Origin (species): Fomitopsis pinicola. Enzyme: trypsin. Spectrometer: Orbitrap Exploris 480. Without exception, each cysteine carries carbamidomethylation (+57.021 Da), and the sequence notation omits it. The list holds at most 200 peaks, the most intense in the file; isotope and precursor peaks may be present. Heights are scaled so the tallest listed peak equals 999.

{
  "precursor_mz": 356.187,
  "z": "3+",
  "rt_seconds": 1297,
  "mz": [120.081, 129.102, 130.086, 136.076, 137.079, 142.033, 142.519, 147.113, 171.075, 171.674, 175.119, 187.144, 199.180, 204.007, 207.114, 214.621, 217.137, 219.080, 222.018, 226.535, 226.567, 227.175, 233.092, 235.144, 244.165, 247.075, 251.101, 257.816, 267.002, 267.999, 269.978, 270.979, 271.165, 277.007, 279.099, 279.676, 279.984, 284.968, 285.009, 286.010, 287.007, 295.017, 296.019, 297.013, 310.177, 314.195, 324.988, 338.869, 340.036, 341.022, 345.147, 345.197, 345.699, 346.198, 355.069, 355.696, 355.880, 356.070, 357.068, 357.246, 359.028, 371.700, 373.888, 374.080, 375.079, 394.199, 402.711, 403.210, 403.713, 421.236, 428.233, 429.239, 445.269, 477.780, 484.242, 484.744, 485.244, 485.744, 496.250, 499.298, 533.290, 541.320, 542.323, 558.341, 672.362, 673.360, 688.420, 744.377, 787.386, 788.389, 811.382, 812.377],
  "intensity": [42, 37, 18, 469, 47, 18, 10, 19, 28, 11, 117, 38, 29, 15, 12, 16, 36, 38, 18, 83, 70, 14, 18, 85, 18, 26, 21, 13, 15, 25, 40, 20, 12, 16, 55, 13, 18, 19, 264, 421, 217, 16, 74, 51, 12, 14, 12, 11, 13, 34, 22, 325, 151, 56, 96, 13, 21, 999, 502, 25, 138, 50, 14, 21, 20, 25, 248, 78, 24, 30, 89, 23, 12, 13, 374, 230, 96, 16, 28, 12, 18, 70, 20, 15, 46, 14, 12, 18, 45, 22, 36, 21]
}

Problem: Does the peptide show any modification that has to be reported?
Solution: Nope.

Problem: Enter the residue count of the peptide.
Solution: 8 residues long.

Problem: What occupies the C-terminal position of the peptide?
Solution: Arginine, written R.

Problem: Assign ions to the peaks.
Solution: 136.08 imm Y, 137.08 imm Y isotope, 175.12 y1, 214.62 y3-NH3++, 219.08 internal DM-CO, 235.14 a2, 247.08 internal DM, 251.10 internal YD-CO, 271.17 y4-NH3++, 279.10 internal YD, 279.68 y4++, 314.20 y2-NH3, 345.20 y5++, 345.70 y5++ isotope, 346.20 y5++ 2nd isotope, 394.20 y6-NH3++, 402.71 y6++, 403.21 y6++ isotope, 403.71 y6++ 2nd isotope, 428.23 y3-NH3, 429.24 y3-NH3 isotope, 484.24 y7++, 484.74 y7++ isotope, 485.24 y7++ 2nd isotope, 485.74 y7++ 3rd isotope, 541.32 y4-NH3, 542.32 y4-NH3 isotope, 558.34 y4, 672.36 y5-NH3, 673.36 y5-NH3 isotope, 787.39 y6-NH3, 788.39 y6-NH3 isotope

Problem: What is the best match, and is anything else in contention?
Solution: VYDMINRR - 0.99